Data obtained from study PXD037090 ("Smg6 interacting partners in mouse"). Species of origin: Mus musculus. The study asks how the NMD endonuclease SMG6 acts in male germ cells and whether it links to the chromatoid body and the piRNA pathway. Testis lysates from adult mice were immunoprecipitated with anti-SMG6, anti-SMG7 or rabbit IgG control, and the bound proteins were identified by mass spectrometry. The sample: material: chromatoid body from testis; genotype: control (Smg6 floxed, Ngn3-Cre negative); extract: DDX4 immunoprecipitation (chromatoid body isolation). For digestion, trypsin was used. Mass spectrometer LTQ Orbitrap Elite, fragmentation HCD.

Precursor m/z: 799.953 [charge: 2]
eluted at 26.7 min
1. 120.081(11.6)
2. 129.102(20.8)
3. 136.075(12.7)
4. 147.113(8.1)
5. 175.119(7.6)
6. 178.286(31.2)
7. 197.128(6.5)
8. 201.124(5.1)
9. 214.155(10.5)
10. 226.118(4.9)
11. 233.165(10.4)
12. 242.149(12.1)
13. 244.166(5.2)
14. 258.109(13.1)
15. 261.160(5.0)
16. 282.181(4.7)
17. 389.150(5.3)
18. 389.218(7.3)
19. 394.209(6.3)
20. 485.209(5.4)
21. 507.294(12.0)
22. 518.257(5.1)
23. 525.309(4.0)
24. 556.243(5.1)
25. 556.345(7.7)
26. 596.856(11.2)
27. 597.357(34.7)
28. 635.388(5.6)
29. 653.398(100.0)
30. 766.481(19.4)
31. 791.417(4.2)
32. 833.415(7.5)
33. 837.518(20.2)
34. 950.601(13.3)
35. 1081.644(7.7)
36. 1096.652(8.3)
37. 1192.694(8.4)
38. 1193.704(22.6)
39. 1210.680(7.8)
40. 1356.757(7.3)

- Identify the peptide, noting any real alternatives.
  FLQEMLAIPPQAIK - secure

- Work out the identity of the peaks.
  y1 147.11; y5 556.35; y6 653.40; y7 766.48; y8 837.52; y9 950.60; y10 1081.64; y11 1210.68; b2 261.16; b3 389.22; b4 518.26; b7 833.42; y1-H2O 129.10; a2 233.17; int LQ-CO 214.16; int PQ 226.12; int LQ 242.15; int QE 258.11; int AIP 282.18; int QEM 389.15; int PPQA 394.21; int PPQAI 507.29; immonium F 120.08

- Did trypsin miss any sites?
  No missed cleavages.

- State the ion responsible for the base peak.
  m/z 653.398 is labelled y6, which refers to the last 6 residues (PPQAIK), charge 1+.